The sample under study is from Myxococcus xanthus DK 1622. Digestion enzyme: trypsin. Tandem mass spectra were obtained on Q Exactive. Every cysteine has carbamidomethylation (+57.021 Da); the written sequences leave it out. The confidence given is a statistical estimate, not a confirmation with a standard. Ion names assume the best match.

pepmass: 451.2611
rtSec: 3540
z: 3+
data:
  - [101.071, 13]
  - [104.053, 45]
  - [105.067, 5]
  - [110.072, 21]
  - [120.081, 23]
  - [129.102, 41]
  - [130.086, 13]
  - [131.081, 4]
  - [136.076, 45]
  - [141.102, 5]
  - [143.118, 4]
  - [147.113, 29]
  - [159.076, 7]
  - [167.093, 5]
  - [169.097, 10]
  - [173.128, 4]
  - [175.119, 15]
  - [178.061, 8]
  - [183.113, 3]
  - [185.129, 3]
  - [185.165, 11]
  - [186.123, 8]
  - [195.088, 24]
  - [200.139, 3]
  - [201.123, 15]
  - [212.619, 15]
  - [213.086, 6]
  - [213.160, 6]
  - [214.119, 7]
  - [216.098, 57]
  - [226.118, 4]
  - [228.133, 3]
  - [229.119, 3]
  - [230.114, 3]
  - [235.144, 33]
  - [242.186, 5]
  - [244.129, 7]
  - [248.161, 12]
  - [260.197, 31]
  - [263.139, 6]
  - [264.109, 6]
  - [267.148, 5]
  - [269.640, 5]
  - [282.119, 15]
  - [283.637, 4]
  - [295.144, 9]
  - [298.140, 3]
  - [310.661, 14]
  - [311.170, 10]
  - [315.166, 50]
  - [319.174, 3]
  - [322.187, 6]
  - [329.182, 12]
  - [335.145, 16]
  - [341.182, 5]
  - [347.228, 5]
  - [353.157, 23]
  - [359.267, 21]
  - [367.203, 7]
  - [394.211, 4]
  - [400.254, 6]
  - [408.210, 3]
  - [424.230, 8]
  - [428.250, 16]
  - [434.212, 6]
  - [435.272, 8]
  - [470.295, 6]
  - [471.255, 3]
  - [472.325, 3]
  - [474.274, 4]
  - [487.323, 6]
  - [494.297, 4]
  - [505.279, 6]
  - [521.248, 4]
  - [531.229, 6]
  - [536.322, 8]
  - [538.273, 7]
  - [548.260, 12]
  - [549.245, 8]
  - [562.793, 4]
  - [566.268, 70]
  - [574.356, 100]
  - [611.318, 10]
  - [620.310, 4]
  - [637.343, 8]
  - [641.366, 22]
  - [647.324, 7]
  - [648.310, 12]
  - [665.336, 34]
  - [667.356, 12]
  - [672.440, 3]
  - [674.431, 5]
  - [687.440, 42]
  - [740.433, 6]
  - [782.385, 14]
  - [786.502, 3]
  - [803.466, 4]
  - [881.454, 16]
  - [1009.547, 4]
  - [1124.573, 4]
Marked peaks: y1 +K = 147.113, y2 +L = 260.197, y3 +V = 359.267, y4 +Q = 487.323, y5 +S = 574.356, y6 +I = 687.440, y7 +V = 786.502, b2 +GH = 195.088, b3 +S = 282.119, b4 +A = 353.157, b6 +VN = 566.268, b6^2+ = 283.637, b7 +V = 665.336, y1-H2O = 129.102, y1-NH3 = 130.086, y2-H2O = 242.186, y4-NH3 = 470.295, b3-H2O = 264.109, b4-H2O = 335.145, b5-H2O = 434.212, b6-H2O = 548.260, b6-NH3 = 549.245, b7-H2O = 647.324, b7-NH3 = 648.310, a2 = 167.093, a6 = 538.273, a7 = 637.343, int SA-CO = 131.081, int SA = 159.076, int IS-CO = 173.128, int IS-H2O = 183.113, int VI-CO = 185.165, int VN-CO = 186.123, int QV-CO = 200.139, int IS = 201.123, int VI = 213.160, int VN = 214.119, int SQ = 216.098, int QV = 228.133, int ISQ-H2O = 311.170, int SQV = 315.166, int ISQ = 329.182, int VISQ = 428.250, immonium Q = 101.071, immonium H = 110.072
Likeliest peptide: GHSAVNVISQVLK
Assignment confidence: 99%
Other candidates: none
Chemical formula: C59H102N18O18
Monoisotopic mass: 1350.7619 Da
Precursor mass error: -0.4 ppm
Cleavages seen: 10 of 12
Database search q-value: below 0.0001
From protein: Uncharacterized protein (MXAN_1365, Q1DCK1)
Position in protein: 222-234
Organism: Myxococcus xanthus
Neutral mass: 1350.761 Da
Order not shown by the fragments: G1-H2, V5-N6
Probably mixed in: MPDKVDMTIFR, 3+, precursor 451.56. Ions: y1 = 175.119, y2 = 322.187, y3 = 435.272, y4 = 536.322, y5 = 667.356, y6 = 782.385, y7 = 881.454, y8 = 1009.547, y9 = 1124.573